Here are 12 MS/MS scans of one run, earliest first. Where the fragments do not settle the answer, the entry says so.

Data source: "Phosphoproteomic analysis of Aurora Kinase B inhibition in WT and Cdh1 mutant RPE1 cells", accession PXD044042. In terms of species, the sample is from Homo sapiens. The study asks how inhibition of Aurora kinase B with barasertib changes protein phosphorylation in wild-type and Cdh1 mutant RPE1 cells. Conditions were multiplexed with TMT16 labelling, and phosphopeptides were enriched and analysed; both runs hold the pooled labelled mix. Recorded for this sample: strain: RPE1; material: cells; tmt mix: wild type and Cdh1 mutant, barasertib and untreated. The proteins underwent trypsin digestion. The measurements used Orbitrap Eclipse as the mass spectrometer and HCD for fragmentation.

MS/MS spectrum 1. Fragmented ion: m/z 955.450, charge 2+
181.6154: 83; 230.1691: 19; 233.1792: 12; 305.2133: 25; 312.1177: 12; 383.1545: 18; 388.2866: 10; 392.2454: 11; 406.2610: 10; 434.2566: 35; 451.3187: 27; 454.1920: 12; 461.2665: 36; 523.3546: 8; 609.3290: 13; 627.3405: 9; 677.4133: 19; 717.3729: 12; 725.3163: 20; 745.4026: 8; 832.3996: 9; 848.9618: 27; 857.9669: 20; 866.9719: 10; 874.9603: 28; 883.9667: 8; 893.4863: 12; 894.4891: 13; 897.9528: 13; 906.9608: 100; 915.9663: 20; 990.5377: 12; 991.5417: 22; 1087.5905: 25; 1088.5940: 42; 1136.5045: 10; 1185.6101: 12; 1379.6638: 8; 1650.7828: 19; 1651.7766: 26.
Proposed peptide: (+304.21)-SS(+79.97)PS(+79.97)PPPSEEK(+304.21) (99%)
Protein: Sorting nexin-11 (SNX11, Q9Y5W9) | Taxon: Homo sapiens | Precursor neutral mass: 1908.885 Da | Residues whose order the peaks leave open: S2-S4, P7-E10
Matched peaks:
305.2133 → intact tag
392.2454 → b1
451.3187 → y1
461.2665 → b2-98
627.3405 → y9-98^2+
725.3163 → b4-98
893.4863 → y5
990.5377 → y6
1087.5905 → y7

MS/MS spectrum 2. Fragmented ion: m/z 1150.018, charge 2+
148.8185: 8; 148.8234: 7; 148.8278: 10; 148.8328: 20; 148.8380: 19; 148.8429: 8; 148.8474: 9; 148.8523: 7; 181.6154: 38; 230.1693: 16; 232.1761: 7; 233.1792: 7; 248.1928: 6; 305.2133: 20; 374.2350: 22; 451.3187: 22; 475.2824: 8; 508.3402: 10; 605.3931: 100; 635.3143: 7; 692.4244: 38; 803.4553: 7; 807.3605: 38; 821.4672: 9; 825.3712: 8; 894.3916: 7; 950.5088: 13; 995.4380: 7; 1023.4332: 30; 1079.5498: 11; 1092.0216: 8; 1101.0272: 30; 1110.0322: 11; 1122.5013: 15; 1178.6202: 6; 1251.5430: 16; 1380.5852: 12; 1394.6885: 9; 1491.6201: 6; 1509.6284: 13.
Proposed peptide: (+304.21)-S(+79.97)TC(+57.02)GDSEVEEESPGK(+304.21) (95%)
Protein: Bromodomain-containing protein 1 (BRD1, O95696) | Taxon: Homo sapiens | Precursor neutral mass: 2298.021 Da | Residues whose order the peaks leave open: S1-D5, S6-E7
Matched peaks:
305.2133 → intact tag
451.3187 → y1
475.2824 → b2-98
508.3402 → y2
605.3931 → y3
635.3143 → b3-98
692.4244 → y4
803.4553 → y5-18
807.3605 → b5-98
821.4672 → y5
894.3916 → b6-98
950.5088 → y6
1023.4332 → b7-98
1079.5498 → y7
1101.0272 → p-98^2+
1122.5013 → b8-98
1178.6202 → y8
1251.5430 → b9-98
1380.5852 → b10-98
1394.6885 → y10
1509.6284 → b11-98

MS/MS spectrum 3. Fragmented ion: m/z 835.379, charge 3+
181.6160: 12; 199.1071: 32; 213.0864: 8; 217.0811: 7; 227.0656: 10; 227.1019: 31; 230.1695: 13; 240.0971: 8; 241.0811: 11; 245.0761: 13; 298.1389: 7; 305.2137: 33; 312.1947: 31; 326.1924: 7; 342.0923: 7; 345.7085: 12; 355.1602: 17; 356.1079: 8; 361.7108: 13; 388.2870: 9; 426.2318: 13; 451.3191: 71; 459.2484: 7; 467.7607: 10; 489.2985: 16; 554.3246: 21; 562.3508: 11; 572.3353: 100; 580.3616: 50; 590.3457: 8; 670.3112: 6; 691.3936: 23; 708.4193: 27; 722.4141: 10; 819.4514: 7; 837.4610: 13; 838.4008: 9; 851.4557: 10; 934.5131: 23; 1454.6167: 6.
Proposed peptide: (+304.21)-PS(+79.97)TPAEEDEDDPEQEK(+304.21) (90%)
Precursor neutral mass: 2503.115 Da | Residues whose order the peaks leave open: P1-T3, P4-A5, E6-D11
Matched peaks:
199.1071 → internal TP
213.0864 → internal DP
217.0811 → internal ED-28
227.0656 → internal ED-18
227.1019 → internal PE
245.0761 → internal ED
298.1389 → internal PAE
305.2137 → intact tag
345.7085 → y3-18^2+
355.1602 → internal PEQ
451.3191 → y1
459.2484 → y5-17^2+
467.7607 → y5^2+
562.3508 → y2-18
572.3353 → b3-98
580.3616 → y2
670.3112 → b3
691.3936 → y3-17
708.4193 → y3
819.4514 → y4-18
837.4610 → y4
838.4008 → b5
934.5131 → y5

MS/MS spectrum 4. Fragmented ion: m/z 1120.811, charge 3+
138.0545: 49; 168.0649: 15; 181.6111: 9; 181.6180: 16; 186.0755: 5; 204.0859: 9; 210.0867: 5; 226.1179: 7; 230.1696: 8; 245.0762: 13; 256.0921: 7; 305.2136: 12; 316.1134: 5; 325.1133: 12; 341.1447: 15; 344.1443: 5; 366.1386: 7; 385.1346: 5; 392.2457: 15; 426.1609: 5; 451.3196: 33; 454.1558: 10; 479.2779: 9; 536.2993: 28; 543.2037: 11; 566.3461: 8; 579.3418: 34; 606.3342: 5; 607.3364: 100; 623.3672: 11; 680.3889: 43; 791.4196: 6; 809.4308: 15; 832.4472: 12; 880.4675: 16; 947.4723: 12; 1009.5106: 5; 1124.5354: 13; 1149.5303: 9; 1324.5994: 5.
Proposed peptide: (+304.21)-SSGAPQDSDS(+79.97)SATC(+57.02)SADEVDEAEGGDK(+304.21) (35%); alternatively (+304.21)-SSGAPQDSDSS(+79.97)ATC(+57.02)SADEVDEAEGGDK(+304.21) (30%); alternatively (+304.21)-SSGAPQDSDSSATC(+57.02)S(+79.97)ADEVDEAEGGDK(+304.21) (20%); alternatively (+304.21)-SSGAPQDSDSSAT(+79.97)C(+57.02)SADEVDEAEGGDK(+304.21) (10%)
The fragments leave the site open.
Protein: Nuclear receptor corepressor 2 (NCOR2, Q9Y618) | Taxon: Homo sapiens | Precursor neutral mass: 3359.411 Da
Matched peaks under the best match:
226.1179 → internal PQ
245.0762 → internal DE
305.2136 → intact tag
316.1134 → internal ADE
341.1447 → internal PQD
344.1443 → internal DEV
392.2457 → b1
451.3196 → y1
479.2779 → b2
536.2993 → b3
543.2037 → internal PQDSD
566.3461 → y2
579.3418 → a4
607.3364 → b4
623.3672 → y3
680.3889 → y4
791.4196 → y5-18
809.4308 → y5
832.4472 → b6
880.4675 → y6
947.4723 → b7
1009.5106 → y7
1124.5354 → y8
1149.5303 → b9

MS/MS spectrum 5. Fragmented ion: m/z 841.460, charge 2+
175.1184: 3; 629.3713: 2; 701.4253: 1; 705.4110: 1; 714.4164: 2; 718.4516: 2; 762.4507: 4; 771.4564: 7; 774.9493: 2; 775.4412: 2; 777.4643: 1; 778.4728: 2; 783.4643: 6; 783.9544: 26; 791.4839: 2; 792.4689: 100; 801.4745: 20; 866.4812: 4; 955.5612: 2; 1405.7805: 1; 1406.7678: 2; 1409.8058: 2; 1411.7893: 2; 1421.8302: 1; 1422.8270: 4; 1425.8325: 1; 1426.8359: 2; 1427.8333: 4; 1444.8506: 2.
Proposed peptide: (+304.21)-SAVRPAS(+79.97)LNLNR (90%)
Protein: Dedicator of cytokinesis protein 7 (DOCK7, Q96N67) | Taxon: Homo sapiens | Precursor neutral mass: 1680.905 Da | Residues whose order the peaks leave open: S1-R4, P5-S7, L8-N11
Matched peaks:
175.1184 → y1
629.3713 → y5
701.4253 → b4-17
705.4110 → b11-98^2+
718.4516 → b4
792.4689 → p-98^2+
866.4812 → y8-98
955.5612 → b7-98
1409.8058 → b11-98

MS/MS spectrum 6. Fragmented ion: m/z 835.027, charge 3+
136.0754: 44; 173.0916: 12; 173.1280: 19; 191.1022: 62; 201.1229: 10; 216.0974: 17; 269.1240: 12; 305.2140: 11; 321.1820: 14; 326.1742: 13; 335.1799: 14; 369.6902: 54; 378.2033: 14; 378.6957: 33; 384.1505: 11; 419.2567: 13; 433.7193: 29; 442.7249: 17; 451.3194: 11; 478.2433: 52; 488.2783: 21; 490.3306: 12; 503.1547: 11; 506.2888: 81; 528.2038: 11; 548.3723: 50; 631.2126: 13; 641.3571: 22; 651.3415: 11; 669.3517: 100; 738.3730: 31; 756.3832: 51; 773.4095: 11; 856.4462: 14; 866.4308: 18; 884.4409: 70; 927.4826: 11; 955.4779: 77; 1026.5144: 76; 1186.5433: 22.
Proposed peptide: (+304.21)-GGSYSQAAC(+57.02)SDSAQGS(+79.97)DVSLTA (30%); alternatively (+304.21)-GGSYSQAAC(+57.02)SDSAQGSDVS(+79.97)LTA (25%); alternatively (+304.21)-GGSYSQAAC(+57.02)SDS(+79.97)AQGSDVSLTA (25%); alternatively (+304.21)-GGSYSQAAC(+57.02)S(+79.97)DSAQGSDVSLTA (10%)
The fragments leave the site open.
Protein: HLA class I histocompatibility antigen, B alpha chain (HLA-B, P01889) | Taxon: Homo sapiens | Precursor neutral mass: 2502.059 Da
Matched peaks under the best match:
136.0754 → immonium Y
173.0916 → y2-18
173.1280 → internal SL-28
191.1022 → y2
201.1229 → internal SL
216.0974 → internal SQ
305.2140 → intact tag
419.2567 → b2
488.2783 → b3-18
506.2888 → b3
641.3571 → a4
651.3415 → b4-18
669.3517 → b4
738.3730 → b5-18
756.3832 → b5
856.4462 → a6
866.4308 → b6-18
884.4409 → b6
927.4826 → a7
955.4779 → b7
1026.5144 → b8
1186.5433 → b9

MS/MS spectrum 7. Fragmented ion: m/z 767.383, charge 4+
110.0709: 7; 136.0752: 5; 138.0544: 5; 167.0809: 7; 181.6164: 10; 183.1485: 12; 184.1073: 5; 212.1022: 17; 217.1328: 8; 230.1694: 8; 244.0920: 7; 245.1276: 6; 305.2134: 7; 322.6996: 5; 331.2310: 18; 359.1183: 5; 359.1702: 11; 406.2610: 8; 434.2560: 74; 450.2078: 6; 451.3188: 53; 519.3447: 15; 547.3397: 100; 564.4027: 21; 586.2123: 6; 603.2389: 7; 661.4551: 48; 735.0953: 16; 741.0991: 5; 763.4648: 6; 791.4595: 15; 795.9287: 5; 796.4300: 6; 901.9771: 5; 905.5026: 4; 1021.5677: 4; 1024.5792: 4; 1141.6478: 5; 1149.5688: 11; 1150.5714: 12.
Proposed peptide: (+304.21)-EIPFNEDPNPNTHSSGPST(+79.97)PLK(+304.21) (25%); alternatively (+304.21)-EIPFNEDPNPNTHS(+79.97)SGPSTPLK(+304.21) (20%); alternatively (+304.21)-EIPFNEDPNPNTHSS(+79.97)GPSTPLK(+304.21) (20%); alternatively (+304.21)-EIPFNEDPNPNTHSSGPS(+79.97)TPLK(+304.21) (15%)
The fragments leave the site open.
Precursor neutral mass: 3065.503 Da
Matched peaks under the best match:
110.0709 → immonium H
184.1073 → internal PN-28
212.1022 → internal PN
217.1328 → internal PF-28
244.0920 → internal NE
245.1276 → internal PF
305.2134 → intact tag
331.2310 → y3^2+
359.1183 → internal NED
359.1702 → internal PFN
406.2610 → a1
434.2560 → b1
450.2078 → internal PNTH
451.3188 → y1
519.3447 → a2
547.3397 → b2
564.4027 → y2
603.2389 → internal PFNED
661.4551 → y3
763.4648 → a4
791.4595 → b4
905.5026 → b5
1149.5688 → b7
1150.5714 → b7 isotope

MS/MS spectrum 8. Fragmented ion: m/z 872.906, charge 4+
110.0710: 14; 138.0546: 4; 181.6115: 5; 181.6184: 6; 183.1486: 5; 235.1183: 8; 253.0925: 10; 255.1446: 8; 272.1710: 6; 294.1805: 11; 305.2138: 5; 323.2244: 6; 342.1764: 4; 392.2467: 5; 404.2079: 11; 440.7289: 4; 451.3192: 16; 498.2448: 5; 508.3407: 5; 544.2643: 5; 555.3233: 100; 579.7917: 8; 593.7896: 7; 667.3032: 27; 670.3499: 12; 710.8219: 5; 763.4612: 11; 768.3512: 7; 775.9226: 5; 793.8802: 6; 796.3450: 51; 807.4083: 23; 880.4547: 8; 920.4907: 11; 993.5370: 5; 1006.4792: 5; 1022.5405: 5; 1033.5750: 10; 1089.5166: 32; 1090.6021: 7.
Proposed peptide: (+304.21)-SC(+57.02)DEPLT(+79.97)PPPHS(+79.97)PTSM(+15.99)LQLIHDPVSPR (60%); alternatively (+304.21)-SC(+57.02)DEPLT(+79.97)PPPHSPTS(+79.97)M(+15.99)LQLIHDPVSPR (15%); alternatively (+304.21)-SC(+57.02)DEPLT(+79.97)PPPHSPT(+79.97)SM(+15.99)LQLIHDPVSPR (5%); alternatively (+304.21)-SC(+57.02)DEPLTPPPHS(+79.97)PTS(+79.97)M(+15.99)LQLIHDPVSPR (5%)
The fragments leave the site open.
Protein: Lysine-specific demethylase 2A (KDM2A, Q9Y2K7) | Taxon: Homo sapiens | Precursor neutral mass: 3487.595 Da
Matched peaks under the best match:
110.0710 → immonium H
235.1183 → internal PH
253.0925 → internal HD
255.1446 → y2-17
272.1710 → y2
305.2138 → intact tag
342.1764 → y3-17
392.2467 → b1
404.2079 → y7^2+
555.3233 → y5
667.3032 → b3
670.3499 → y6
768.3512 → a4
796.3450 → b4
807.4083 → y7
920.4907 → y8
1006.4792 → b6
1033.5750 → y9
1089.5166 → b7-98

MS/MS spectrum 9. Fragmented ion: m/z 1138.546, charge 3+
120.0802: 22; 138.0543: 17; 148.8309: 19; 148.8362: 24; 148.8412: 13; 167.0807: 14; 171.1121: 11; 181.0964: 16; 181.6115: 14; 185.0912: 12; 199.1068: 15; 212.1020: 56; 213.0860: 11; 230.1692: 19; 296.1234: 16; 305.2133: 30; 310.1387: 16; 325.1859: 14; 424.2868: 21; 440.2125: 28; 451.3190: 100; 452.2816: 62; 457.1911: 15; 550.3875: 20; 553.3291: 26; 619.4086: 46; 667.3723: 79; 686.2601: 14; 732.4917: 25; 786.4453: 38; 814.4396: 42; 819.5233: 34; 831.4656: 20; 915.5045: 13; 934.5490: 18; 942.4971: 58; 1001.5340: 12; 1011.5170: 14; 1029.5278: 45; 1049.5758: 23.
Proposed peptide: (+304.21)-FTNFQSPNIDPTEENDLDDSLS(+79.97)VK(+304.21) (99%)
Protein: Aftiphilin (AFTPH, Q6ULP2) | Taxon: Homo sapiens | Precursor neutral mass: 3412.616 Da | Residues whose order the peaks leave open: P7-S22
Matched peaks:
120.0802 → immonium F
167.0807 → internal SP-18
171.1121 → internal PT-28
181.0964 → internal PT-18
185.0912 → internal SP
199.1068 → internal PT
212.1020 → internal PN
213.0860 → internal DP
305.2133 → intact tag
325.1859 → internal PNI
424.2868 → a1
440.2125 → internal PNID
451.3190 → y1
452.2816 → b1
457.1911 → internal PTEE
550.3875 → y2
553.3291 → b2
619.4086 → y3-98
667.3723 → b3
686.2601 → internal PTEEND
732.4917 → y4-98
786.4453 → a4
814.4396 → b4
819.5233 → y5-98
934.5490 → y6-98
942.4971 → b5
1001.5340 → a6
1011.5170 → b6-18
1029.5278 → b6
1049.5758 → y7-98

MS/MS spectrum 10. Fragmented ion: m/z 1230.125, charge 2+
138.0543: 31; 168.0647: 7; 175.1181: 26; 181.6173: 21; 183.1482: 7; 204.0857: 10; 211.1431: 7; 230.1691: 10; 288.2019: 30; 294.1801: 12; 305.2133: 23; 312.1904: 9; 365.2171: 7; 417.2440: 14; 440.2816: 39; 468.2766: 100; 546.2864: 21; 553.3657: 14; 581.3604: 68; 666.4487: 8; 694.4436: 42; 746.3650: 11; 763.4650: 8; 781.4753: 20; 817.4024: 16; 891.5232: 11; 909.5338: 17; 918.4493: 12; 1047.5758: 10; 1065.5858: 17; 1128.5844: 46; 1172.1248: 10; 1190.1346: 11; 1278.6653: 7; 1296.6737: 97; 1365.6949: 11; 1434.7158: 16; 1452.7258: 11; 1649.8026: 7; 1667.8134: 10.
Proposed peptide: (+304.21)-YLLSQSS(+79.97)PAPLTAAEEELR (95%)
Protein: Twinfilin-1 (TWF1, Q12792) | Taxon: Homo sapiens | Precursor neutral mass: 2458.235 Da | Residues whose order the peaks leave open: S6-S7, P8-A9, P10-L11, A14-E15
Matched peaks:
175.1181 → y1
183.1482 → internal PL-28
211.1431 → internal PL
288.2019 → y2
294.1801 → internal PLT-18
305.2133 → intact tag
312.1904 → internal PLT
417.2440 → y3
440.2816 → a1
468.2766 → b1
546.2864 → y4
553.3657 → a2
581.3604 → b2
666.4487 → a3
694.4436 → b3
746.3650 → y6
763.4650 → b4-18
781.4753 → b4
817.4024 → y7
891.5232 → b5-18
909.5338 → b5
918.4493 → y8
1065.5858 → b7-98
1128.5844 → y10
1278.6653 → y12-18
1296.6737 → y12
1365.6949 → y13-98
1452.7258 → y14-98
1667.8134 → y16-98

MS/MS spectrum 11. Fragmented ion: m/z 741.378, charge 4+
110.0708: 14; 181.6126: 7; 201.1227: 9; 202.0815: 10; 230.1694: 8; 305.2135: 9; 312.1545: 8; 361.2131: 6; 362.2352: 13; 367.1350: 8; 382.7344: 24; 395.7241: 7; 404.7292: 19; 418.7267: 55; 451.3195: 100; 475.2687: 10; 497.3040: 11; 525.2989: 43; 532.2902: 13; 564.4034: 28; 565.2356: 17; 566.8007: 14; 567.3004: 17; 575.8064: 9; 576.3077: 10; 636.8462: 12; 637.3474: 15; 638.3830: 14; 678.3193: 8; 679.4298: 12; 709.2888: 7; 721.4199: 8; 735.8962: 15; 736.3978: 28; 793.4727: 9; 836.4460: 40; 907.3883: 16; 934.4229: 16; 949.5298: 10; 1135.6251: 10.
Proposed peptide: (+304.21)-GYLT(+79.97)DLNSMIPTHGGDINDIK(+304.21) (99%)
Protein: Pre-mRNA-processing factor 6 (PRPF6, O94906) | Taxon: Homo sapiens | Precursor neutral mass: 2961.483 Da | Residues whose order the peaks leave open: T4-D5, L6-I10, P11-T12, G14-I17
Matched peaks:
110.0708 → immonium H
202.0815 → internal NS
305.2135 → intact tag
362.2352 → b1
367.1350 → internal HGGD
451.3195 → y1
497.3040 → a2
525.2989 → b2
564.4034 → y2
565.2356 → internal PTHGGD
636.8462 → y9^2+
637.3474 → y9^2+ isotope
638.3830 → b3
679.4298 → y3
721.4199 → b4-98
735.8962 → y11^2+
793.4727 → y4
836.4460 → b5-98
934.4229 → b5
949.5298 → b6-98
1135.6251 → y8

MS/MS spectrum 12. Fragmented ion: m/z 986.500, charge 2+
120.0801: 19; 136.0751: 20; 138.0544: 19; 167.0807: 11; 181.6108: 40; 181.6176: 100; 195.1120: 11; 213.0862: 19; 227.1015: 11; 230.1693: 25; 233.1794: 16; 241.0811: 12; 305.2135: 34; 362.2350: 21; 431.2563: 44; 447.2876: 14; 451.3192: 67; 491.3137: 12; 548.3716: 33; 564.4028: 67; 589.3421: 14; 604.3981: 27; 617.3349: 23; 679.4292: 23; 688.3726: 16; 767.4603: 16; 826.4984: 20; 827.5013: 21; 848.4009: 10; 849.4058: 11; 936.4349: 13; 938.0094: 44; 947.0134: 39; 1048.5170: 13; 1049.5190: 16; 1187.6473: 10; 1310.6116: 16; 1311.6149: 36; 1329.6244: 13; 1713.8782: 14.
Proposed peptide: (+304.21)-GS(+79.97)WAC(+57.02)SIFDLK(+304.21) (99%)
Protein: Dedicator of cytokinesis protein 7 (DOCK7, Q96N67) | Taxon: Homo sapiens | Precursor neutral mass: 1970.985 Da | Residues whose order the peaks leave open: S2-I7
Matched peaks:
120.0801 → immonium F
305.2135 → intact tag
362.2350 → b1
431.2563 → b2-98
451.3192 → y1
564.4028 → y2
617.3349 → b3-98
679.4292 → y3
688.3726 → b4-98
826.4984 → y4
827.5013 → y4 isotope
848.4009 → b5-98
849.4058 → b5-98 isotope
1048.5170 → b7-98
1049.5190 → b7-98 isotope
1310.6116 → b9-98